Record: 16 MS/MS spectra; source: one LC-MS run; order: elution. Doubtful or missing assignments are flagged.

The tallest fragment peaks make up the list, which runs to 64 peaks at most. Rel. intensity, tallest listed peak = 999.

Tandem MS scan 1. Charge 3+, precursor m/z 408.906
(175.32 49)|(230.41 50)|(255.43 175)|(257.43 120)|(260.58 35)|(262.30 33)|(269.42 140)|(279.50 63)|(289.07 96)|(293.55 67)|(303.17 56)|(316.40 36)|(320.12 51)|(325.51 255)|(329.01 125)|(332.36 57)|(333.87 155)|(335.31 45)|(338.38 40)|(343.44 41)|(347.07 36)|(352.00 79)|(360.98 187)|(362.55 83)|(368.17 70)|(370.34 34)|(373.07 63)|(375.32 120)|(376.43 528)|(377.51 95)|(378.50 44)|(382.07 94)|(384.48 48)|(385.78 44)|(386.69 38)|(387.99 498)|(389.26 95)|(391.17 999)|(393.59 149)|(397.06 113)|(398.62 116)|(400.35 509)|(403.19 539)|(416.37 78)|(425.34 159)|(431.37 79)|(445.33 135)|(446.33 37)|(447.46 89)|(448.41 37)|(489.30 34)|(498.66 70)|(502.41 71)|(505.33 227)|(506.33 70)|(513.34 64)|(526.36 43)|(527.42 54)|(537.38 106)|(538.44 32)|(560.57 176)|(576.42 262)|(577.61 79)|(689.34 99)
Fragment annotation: 376.43 = y1, 505.33 = y2, 576.42 = y3, 362.55 = y4++, 391.17 = y5++, 445.33 = b2, 502.41 = b3, 325.51 = b4++, 360.98 = b5++, 425.34 = b6++, 403.19 = parent-H2O+++, 377.51 = y1 M+1, 446.33 = b2 M+1, 506.33 = y2 M+1, 577.61 = y3 M+1
Peptide call: SK(+229.16)GM(+15.99)AEK(+229.16)
Assignment confidence: 0.95
PTMs: a TMT 6/10/11-plex tag on K2, oxidation on M4 and a TMT 6/10/11-plex tag on K7
Explained intensity: 45%
Residues whose order the peaks leave open: S1-K2

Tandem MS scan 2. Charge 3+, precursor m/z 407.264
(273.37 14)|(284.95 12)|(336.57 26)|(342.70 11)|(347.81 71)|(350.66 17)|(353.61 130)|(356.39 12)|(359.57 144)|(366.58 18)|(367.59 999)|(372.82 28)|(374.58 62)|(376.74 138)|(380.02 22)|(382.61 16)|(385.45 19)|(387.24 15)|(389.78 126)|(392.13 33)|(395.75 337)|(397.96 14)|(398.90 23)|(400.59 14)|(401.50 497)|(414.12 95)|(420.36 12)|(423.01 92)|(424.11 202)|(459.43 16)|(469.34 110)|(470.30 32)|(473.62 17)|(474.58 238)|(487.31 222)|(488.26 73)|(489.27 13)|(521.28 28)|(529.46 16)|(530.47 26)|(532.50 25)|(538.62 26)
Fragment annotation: 376.74 = y1, 367.59 = y2++, 424.11 = y3++, 474.58 = y4++, 374.58 = b4, 423.01 = b6++, 414.12 = b6-H2O++, 359.57 = y1-NH3 or y5+++, 401.50 = parent-H2O+++
Peptide call: GSQTIK(+229.16)K(+229.16)
Assignment confidence: 0.90
PTMs: a TMT 6/10/11-plex tag on K6 and a TMT 6/10/11-plex tag on K7
Explained intensity: 61%
Residues whose order the peaks leave open: G1-Q3

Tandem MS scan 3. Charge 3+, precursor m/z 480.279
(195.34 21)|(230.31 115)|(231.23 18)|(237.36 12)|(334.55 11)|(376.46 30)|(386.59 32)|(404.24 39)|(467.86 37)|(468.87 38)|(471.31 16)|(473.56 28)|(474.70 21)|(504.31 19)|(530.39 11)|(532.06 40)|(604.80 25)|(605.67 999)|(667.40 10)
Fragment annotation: 376.46 = y1, 473.56 = y2, 605.67 = y9++, 404.24 = y9+++, 230.31 = b2
Peptide call: TQPVREPSAPK(+229.16)
Assignment confidence: 0.60
Other candidates: another sequence or form 0.40

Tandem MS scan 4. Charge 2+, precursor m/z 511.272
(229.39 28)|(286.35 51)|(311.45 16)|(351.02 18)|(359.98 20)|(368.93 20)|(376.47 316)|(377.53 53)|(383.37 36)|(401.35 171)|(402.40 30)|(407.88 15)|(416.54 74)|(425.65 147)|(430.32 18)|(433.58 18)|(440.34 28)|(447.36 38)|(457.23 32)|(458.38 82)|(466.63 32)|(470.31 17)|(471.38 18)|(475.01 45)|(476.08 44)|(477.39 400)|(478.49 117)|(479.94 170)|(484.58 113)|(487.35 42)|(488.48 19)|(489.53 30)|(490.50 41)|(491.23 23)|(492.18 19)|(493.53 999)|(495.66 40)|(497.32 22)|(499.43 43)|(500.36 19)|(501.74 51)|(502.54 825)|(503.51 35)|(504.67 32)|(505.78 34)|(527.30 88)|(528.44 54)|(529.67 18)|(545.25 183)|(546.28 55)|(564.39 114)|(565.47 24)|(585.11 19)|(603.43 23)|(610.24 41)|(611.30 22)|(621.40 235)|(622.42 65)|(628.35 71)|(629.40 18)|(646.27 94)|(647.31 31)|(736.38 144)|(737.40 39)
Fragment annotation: 376.47 = y1, 477.39 = y2, 564.39 = y3, 621.40 = y4, 736.38 = y5, 425.65 = y6++, 401.35 = b4, 458.38 = b5, 545.25 = b6, 646.27 = b7, 603.43 = y4-H2O, 440.34 = b5-H2O, 527.30 = b6-H2O, 628.35 = b7-H2O, 502.54 = parent-H2O++, 377.53 = y1 M+1, 402.40 = b4 M+1, 478.49 = y2 M+1, 546.28 = b6 M+1, 565.47 = y3 M+1, 622.42 = y4 M+1, 629.40 = b7-H2O M+1, 647.31 = b7 M+1, 737.40 = y5 M+1
Peptide call: GDLDGSTK(+229.16)
Assignment confidence: 0.99
PTMs: a TMT 6/10/11-plex tag on K8
Explained intensity: 58%
Residues whose order the peaks leave open: G1-D2

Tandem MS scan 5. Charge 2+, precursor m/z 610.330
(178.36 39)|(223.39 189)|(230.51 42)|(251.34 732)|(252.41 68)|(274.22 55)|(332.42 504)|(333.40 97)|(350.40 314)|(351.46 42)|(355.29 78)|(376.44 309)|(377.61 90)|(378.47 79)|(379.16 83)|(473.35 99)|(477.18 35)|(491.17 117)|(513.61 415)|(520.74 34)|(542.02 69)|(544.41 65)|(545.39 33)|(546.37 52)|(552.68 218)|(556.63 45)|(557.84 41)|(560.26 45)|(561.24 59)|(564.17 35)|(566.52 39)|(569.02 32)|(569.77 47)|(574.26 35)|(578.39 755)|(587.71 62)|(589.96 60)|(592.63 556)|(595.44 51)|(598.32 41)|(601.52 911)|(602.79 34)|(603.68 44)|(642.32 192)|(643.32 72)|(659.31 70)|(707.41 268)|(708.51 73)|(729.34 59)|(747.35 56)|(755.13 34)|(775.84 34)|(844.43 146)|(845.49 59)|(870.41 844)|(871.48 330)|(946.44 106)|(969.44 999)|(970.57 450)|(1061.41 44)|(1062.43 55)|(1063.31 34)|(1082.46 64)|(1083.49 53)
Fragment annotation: 376.44 = y1, 491.17 = y2, 578.39 = y3, 707.41 = y4, 870.41 = y5, 969.44 = y6, 542.02 = y7++, 251.34 = b2, 350.40 = b3, 642.32 = b5, 729.34 = b6, 844.43 = b7, 473.35 = y2-H2O, 223.39 = a2, 601.52 = parent-H2O++, 351.46 = b3 M+1, 377.61 = y1 M+1, 643.32 = b5 M+1, 708.51 = y4 M+1, 845.49 = b7 M+1, 871.48 = y5 M+1, 970.57 = y6 M+1
Peptide call: HLVYESDK(+229.16)
Assignment confidence: 0.99
PTMs: a TMT 6/10/11-plex tag on K8
Explained intensity: 66%
Residues whose order the peaks leave open: none

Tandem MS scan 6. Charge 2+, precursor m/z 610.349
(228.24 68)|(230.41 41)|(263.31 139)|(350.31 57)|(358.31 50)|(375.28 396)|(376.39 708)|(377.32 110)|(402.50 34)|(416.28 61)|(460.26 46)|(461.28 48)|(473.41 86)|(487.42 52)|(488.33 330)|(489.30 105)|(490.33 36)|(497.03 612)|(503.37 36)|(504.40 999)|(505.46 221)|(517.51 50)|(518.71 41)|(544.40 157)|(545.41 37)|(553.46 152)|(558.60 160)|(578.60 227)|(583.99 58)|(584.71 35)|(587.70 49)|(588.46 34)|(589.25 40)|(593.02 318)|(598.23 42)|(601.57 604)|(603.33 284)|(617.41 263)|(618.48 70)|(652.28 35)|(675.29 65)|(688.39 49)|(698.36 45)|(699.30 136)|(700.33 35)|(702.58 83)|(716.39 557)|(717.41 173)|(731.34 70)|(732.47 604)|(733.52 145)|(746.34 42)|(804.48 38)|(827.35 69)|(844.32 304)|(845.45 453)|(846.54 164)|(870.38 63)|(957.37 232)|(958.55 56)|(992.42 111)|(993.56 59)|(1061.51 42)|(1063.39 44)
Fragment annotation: 376.39 = y1, 504.40 = y2, 617.41 = y3, 732.47 = y4, 845.45 = y5, 992.42 = y6, 497.03 = y6++, 553.46 = y7++, 228.24 = b2, 375.28 = b3, 488.33 = b4, 603.33 = b5, 716.39 = b6, 844.32 = b7, 487.42 = y2-NH3, 544.40 = y7-H2O++, 698.36 = b6-H2O, 699.30 = b6-NH3, 460.26 = a4, 688.39 = a6, 601.57 = parent-H2O++, 377.32 = y1 M+1, 489.30 = b4 M+1, 505.46 = y2 M+1, 618.48 = y3 M+1, 700.33 = b6-NH3 M+1, 717.41 = b6 M+1, 733.52 = y4 M+1, 846.54 = y5 M+1, 993.56 = y6 M+1
Peptide call: NLM(+15.99)IDIQK(+229.16)
Assignment confidence: 0.99
PTMs: oxidation on M3 and a TMT 6/10/11-plex tag on K8
Explained intensity: 76%
Residues whose order the peaks leave open: none

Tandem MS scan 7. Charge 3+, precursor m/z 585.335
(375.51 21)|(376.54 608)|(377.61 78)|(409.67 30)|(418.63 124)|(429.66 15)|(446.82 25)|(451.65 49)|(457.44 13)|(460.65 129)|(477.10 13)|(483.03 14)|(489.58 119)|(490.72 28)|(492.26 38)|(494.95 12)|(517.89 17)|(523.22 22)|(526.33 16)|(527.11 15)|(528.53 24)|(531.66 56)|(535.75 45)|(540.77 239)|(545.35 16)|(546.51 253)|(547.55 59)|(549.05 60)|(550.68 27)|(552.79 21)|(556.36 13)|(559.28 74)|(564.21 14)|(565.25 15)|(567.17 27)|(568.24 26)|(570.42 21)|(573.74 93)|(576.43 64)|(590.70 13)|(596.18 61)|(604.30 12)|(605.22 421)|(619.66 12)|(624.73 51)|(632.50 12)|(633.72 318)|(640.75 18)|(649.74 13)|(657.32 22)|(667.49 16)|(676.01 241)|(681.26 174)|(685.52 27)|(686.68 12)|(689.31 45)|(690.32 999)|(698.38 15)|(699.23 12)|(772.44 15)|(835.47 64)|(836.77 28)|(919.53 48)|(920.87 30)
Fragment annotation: 376.54 = y1, 489.58 = y2, 546.51 = y3, 835.47 = y5, 418.63 = y5++, 570.42 = b3, 685.52 = b4, 919.53 = b6, 460.65 = b6++, 540.77 = b7++, 605.22 = b8++, 633.72 = b9++, 690.32 = b10++, 528.53 = y3-H2O, 681.26 = b10-H2O++, 377.61 = y1 M+1, 490.72 = y2 M+1, 547.55 = y3 M+1, 686.68 = b4 M+1
Peptide call: K(+229.16)VLDSFC(+57.02)EGLK(+229.16)
Assignment confidence: 0.80
Other candidates: (+229.16)-KVLDSFC(+57.02)EGLK(+229.16) 0.15
Same sequence; the site is what is uncertain.

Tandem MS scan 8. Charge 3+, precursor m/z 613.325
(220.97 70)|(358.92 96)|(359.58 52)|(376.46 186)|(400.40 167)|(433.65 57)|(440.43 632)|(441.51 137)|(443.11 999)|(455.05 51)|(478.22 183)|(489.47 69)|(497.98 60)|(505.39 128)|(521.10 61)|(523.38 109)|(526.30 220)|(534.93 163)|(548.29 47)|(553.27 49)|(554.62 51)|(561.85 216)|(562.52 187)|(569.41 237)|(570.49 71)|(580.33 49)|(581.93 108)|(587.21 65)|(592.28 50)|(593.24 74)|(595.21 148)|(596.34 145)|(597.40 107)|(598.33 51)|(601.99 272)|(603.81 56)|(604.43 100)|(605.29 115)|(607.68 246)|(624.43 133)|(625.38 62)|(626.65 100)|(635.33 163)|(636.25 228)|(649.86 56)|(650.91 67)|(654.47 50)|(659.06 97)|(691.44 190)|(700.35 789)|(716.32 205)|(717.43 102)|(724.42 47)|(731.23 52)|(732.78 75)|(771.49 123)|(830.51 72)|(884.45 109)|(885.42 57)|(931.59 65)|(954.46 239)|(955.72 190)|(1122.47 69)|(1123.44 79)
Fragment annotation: 440.43 = y4, 569.41 = y5, 716.32 = y6, 358.92 = y6++, 884.45 = y8, 443.11 = y8++, 724.42 = b6, 954.46 = b8, 478.22 = b8++, 526.30 = b9++, 1122.47 = b10, 561.85 = b10++, 635.33 = b11++, 700.35 = b12++, 441.51 = y4 M+1, 570.49 = y5 M+1, 717.43 = y6 M+1, 885.42 = y8 M+1
Peptide call: VFHLQVTEPAFEPPAR
Assignment confidence: 0.85
Other candidates: another sequence or form 0.15
PTMs: none
Explained intensity: 49%
Residues whose order the peaks leave open: V1-V6, T7-E8, P13-R16

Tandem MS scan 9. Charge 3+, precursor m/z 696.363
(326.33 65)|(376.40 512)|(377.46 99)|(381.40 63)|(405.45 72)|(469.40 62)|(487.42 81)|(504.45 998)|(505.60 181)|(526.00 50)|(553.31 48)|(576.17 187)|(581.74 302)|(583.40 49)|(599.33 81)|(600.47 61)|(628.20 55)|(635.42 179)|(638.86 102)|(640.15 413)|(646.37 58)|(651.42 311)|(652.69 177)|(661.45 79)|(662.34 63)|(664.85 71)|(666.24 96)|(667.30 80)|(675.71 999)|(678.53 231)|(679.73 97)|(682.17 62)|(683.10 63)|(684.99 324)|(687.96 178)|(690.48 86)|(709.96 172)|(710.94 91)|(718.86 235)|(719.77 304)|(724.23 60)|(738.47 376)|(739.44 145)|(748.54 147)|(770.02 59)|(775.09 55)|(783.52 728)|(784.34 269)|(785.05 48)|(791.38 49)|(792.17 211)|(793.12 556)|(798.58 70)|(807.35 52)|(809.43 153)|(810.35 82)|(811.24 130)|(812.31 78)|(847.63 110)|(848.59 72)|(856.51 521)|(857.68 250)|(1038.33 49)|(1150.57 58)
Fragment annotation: 376.40 = y1, 504.45 = y2, 651.42 = y3, 326.33 = y3++, 738.47 = y4, 809.43 = y5, 405.45 = y5++, 469.40 = y6++, 526.00 = y7++, 638.86 = y9++, 724.23 = b6, 811.24 = b7, 1150.57 = b10, 576.17 = b10++, 640.15 = b11++, 675.71 = b12++, 718.86 = b13++, 856.51 = b15++, 487.42 = y2-NH3, 709.96 = b13-H2O++, 847.63 = b15-H2O++, 690.48 = parent-H2O+++, 377.46 = y1 M+1, 505.60 = y2 M+1, 739.44 = y4 M+1, 810.35 = y5 M+1, 812.31 = b7 M+1
Peptide call: RFGSEFSPELQASFQK(+229.16)
Assignment confidence: 0.99
PTMs: a TMT 6/10/11-plex tag on K16
Explained intensity: 54%
Residues whose order the peaks leave open: R1-F6, P8-E9

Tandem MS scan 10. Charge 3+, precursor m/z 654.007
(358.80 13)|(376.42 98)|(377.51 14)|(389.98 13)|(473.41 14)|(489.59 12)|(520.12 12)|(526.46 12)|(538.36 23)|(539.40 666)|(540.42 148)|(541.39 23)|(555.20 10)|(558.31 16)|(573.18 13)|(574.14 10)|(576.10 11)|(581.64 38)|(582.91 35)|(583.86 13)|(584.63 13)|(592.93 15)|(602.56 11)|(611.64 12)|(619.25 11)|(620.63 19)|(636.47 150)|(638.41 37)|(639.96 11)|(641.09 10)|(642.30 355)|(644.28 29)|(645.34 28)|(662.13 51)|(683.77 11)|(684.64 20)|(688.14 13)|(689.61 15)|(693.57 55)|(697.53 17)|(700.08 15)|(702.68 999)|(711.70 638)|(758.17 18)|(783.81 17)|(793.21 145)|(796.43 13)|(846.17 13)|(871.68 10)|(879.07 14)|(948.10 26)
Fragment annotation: 376.42 = y1, 539.40 = y2, 638.41 = y3, 582.91 = b11++, 662.13 = b13++, 711.70 = b14++, 793.21 = b15++, 702.68 = b14-H2O++, 377.51 = y1 M+1, 540.42 = y2 M+1
Peptide call: EAGGNM(+15.99)SIQFLGTVYK(+229.16)
Assignment confidence: 0.80
Other candidates: another sequence or form 0.20

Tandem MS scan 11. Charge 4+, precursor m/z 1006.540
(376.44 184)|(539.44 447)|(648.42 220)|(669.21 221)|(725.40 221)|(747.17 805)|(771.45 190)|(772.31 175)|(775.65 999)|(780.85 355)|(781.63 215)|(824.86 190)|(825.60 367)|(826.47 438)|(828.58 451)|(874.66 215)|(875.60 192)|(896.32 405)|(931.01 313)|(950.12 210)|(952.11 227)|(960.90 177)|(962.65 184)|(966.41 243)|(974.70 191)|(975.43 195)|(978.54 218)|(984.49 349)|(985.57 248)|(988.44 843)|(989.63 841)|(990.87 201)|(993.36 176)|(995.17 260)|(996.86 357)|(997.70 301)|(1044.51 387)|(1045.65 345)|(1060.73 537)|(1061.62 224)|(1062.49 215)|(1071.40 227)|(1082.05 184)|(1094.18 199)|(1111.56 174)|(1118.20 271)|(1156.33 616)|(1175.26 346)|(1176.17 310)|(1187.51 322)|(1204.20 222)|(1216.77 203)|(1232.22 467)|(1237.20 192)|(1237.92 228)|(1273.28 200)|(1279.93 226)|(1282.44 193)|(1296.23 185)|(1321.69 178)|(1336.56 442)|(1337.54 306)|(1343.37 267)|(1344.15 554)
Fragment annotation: 376.44 = y1, 539.44 = y2, 725.40 = y3, 826.47 = y4, 1111.56 = y7, 1336.56 = y9, 775.65 = y11++, 874.66 = y13++, 1175.26 = y18++, 1282.44 = y20++, 1044.51 = b8, 1187.51 = b20++, 1237.20 = b21++, 1344.15 = b23++, 1273.28 = y20-H2O++, 747.17 = b5 or y10++, 1337.54 = y9 M+1
Peptide call: (+229.16)-IETSSPTVTEGQTLDLNC(+57.02)VVVGRPQATITWYK(+229.16) at M+1
Assignment confidence: 0.85
Other candidates: another sequence or form 0.15
PTMs: a TMT 6/10/11-plex tag on the N-terminus, carbamidomethylation on C18 and a TMT 6/10/11-plex tag on K32
Explained intensity: 32%
Residues whose order the peaks leave open: I1-V8, T9-Q12, T13-L14, D15-V19, G22-R23, P24-Q25, A26-I28

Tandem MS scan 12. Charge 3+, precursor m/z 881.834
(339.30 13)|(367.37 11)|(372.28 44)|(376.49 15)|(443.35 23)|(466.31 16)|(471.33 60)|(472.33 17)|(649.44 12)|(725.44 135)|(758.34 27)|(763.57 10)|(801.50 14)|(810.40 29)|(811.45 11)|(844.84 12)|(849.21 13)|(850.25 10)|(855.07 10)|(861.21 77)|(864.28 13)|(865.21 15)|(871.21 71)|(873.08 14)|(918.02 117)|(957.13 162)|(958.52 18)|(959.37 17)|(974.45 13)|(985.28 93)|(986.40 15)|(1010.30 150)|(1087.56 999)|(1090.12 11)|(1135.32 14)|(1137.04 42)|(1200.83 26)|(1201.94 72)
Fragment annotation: 725.44 = y4, 918.02 = y12++, 1087.56 = y15++, 1137.04 = y16++, 758.34 = y16+++, 372.28 = b3, 471.33 = b4, 810.40 = b7, 1200.83 = b11-H2O, 443.35 = a4, 472.33 = b4 M+1, 811.45 = b7 M+1
Peptide call: IEEVPELPLVVEDK(+229.16)VEGYK(+229.16)
Assignment confidence: 0.90
PTMs: a TMT 6/10/11-plex tag on K14 and a TMT 6/10/11-plex tag on K19
Explained intensity: 63%
Residues whose order the peaks leave open: I1-E3, P5-L7, P8-V15, E16-K19

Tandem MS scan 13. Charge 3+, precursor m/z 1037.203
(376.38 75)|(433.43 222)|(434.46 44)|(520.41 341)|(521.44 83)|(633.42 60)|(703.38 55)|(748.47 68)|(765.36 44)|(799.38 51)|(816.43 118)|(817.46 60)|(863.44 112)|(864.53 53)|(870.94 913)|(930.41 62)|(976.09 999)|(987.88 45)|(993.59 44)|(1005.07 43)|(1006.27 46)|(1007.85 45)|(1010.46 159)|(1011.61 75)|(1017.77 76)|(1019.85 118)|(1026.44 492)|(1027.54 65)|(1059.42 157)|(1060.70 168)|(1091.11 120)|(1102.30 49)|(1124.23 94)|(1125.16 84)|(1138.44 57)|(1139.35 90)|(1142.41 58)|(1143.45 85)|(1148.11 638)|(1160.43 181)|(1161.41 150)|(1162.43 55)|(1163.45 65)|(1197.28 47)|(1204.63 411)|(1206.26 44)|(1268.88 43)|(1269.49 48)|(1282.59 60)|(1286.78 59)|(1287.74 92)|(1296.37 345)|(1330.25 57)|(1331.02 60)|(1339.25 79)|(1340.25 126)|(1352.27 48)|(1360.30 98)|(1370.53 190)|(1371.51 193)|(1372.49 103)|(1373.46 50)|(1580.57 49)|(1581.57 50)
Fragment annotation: 376.38 = y1, 433.43 = y2, 520.41 = y3, 633.42 = y4, 748.47 = y5, 863.44 = y6, 1010.46 = y7, 765.36 = y11++, 870.94 = y13++, 1026.44 = y16++, 1204.63 = y19++, 703.38 = b7, 816.43 = b8, 930.41 = b9, 1059.42 = b10, 1160.43 = b11, 1370.53 = b13, 1124.23 = b20++, 1339.25 = b24++, 799.38 = b8-NH3, 1142.41 = b11-H2O, 1143.45 = b11-NH3, 1286.78 = b23-H2O++, 1330.25 = b24-H2O++, 434.46 = y2 M+1, 521.44 = y3 M+1, 817.46 = b8 M+1, 864.53 = y6 M+1, 1011.61 = y7 M+1, 1161.41 = b11 M+1, 1371.51 = b13 M+1
Peptide call: VTSMQGVINETPLPIDLYQFDDISGK(+229.16)
Assignment confidence: 0.99
PTMs: a TMT 6/10/11-plex tag on K26
Explained intensity: 54%
Residues whose order the peaks leave open: V1-V7, P12-L13, P14-I15, D16-Q19

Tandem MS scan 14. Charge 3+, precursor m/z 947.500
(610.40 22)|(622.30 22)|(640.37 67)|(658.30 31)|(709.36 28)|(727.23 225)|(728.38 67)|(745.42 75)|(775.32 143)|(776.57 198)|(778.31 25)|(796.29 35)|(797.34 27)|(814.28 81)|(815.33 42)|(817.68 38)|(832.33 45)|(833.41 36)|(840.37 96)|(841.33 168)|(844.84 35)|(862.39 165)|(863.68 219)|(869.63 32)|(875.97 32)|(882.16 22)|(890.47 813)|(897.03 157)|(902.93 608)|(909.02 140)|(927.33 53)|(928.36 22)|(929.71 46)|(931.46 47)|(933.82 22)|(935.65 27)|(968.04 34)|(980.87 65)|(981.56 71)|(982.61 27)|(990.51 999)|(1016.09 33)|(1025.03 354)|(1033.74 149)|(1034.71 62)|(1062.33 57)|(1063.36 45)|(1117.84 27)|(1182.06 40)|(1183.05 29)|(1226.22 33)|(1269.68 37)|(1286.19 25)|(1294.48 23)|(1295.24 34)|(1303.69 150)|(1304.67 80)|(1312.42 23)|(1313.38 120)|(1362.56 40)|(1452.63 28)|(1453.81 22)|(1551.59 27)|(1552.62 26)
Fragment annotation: 775.32 = y8, 862.39 = y9, 1062.33 = y11, 1452.63 = b14, 727.23 = b14++, 776.57 = b15++, 840.37 = b16++, 890.47 = b17++, 990.51 = b19++, 1033.74 = b20++, 1182.06 = b23++, 931.46 = y10-H2O, 1303.69 = b26-H2O++, 1025.03 = b20-H2O++ or b20-NH3++, 1063.36 = y11 M+1, 1453.81 = b14 M+1
Peptide call: VLEDALAAIGREDVVQVLSSPAESSSVV
Assignment confidence: 0.90
PTMs: none
Explained intensity: 54%
Residues whose order the peaks leave open: V1-V14, L18-S19, P21-E23, S24-V28

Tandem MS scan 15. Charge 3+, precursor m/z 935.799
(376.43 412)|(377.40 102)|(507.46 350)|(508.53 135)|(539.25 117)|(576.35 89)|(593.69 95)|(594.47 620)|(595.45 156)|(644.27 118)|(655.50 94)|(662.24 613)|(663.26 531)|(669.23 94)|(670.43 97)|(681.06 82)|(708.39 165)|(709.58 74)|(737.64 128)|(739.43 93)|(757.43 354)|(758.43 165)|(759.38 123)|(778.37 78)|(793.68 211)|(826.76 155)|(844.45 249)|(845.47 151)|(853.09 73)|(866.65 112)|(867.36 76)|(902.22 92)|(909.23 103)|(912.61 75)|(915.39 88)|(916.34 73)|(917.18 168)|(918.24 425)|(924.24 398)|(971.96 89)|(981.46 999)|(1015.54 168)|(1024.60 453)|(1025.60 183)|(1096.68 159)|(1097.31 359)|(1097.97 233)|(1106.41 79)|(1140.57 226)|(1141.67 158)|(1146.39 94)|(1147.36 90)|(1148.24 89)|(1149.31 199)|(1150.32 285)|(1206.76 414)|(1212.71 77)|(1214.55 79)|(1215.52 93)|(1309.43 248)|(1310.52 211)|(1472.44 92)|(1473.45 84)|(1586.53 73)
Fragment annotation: 376.43 = y1, 507.46 = y2, 594.47 = y3, 757.43 = y4, 844.45 = y5, 708.39 = b4, 918.24 = b6, 655.50 = b9++, 793.68 = b11++, 867.36 = b12++, 924.24 = b13++, 981.46 = b14++, 1024.60 = b15++, 1106.41 = b16++, 1215.52 = b18++, 576.35 = y3-H2O, 971.96 = b14-H2O++, 1097.31 = b16-H2O++, 1140.57 = b17-H2O++, 739.43 = y4-H2O or y10-H2O++, 1015.54 = b7-H2O or b15-H2O++, 377.40 = y1 M+1, 508.53 = y2 M+1, 595.45 = y3 M+1, 709.58 = b4 M+1, 758.43 = y4 M+1, 845.47 = y5 M+1
Peptide call: (+229.16)-AEDYPIDLYYLM(+15.99)DLSYSMK(+229.16) at M+1
Assignment confidence: 0.99
PTMs: a TMT 6/10/11-plex tag on the N-terminus, oxidation on M12 and a TMT 6/10/11-plex tag on K19
Explained intensity: 54%
Residues whose order the peaks leave open: A1-Y4, P5-I6, D7-Y9, Y10-L11

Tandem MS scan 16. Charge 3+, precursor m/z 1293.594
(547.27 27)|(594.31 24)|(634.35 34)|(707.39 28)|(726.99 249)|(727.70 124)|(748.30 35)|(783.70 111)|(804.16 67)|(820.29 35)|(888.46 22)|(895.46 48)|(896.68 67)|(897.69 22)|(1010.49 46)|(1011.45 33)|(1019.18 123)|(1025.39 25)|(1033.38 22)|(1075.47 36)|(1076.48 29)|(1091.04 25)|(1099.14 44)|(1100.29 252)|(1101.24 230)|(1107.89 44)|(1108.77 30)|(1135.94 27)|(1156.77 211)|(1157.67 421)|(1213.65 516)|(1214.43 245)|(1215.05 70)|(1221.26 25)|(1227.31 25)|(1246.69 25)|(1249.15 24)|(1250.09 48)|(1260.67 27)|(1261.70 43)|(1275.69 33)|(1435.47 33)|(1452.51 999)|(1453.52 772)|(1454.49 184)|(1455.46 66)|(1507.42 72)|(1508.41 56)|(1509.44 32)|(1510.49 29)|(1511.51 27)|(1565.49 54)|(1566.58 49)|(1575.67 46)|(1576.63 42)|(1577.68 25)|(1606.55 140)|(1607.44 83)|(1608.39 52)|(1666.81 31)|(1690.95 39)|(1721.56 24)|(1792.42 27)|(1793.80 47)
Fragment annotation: 547.27 = y5, 634.35 = y6, 748.30 = y7, 895.46 = y8, 1227.31 = y11, 1452.51 = y13, 726.99 = y13++, 783.70 = y14++, 1033.38 = b7, 1507.42 = b11, 1606.55 = b12, 1721.56 = b13, 1019.18 = b16++, 1100.29 = b17++, 1156.77 = b18++, 1213.65 = b19++, 1025.39 = y9-NH3, 1435.47 = y13-NH3, 1453.52 = y13 M+1, 1508.41 = b11 M+1, 1607.44 = b12 M+1
Peptide call: (+229.16)-ALMDEEDMEDVVDADEYLIPQQGFFNSPSTSR at M+1
Assignment confidence: 0.90
PTMs: a TMT 6/10/11-plex tag on the N-terminus
Explained intensity: 59%
Residues whose order the peaks leave open: A1-D7, M8-V11, A14-E16, P20-Q21, Q22-F24, P28-R32

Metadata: The sample was taken from Mus musculus. The study looks for cell-surface interaction partners of the glycan binding protein galectin-1 in mouse myoblasts, since these interactions influence myogenic differentiation. A proximity labeling (APEX) galectin-1 construct biotinylated nearby proteins, which were enriched on streptavidin and quantified by TMT-multiplexed LC-MS/MS. The enzyme used for digestion was trypsin. MS instrument: Orbitrap Fusion | fragmentation: CID. The fragment scans are low resolution (about ±0.5 m/z).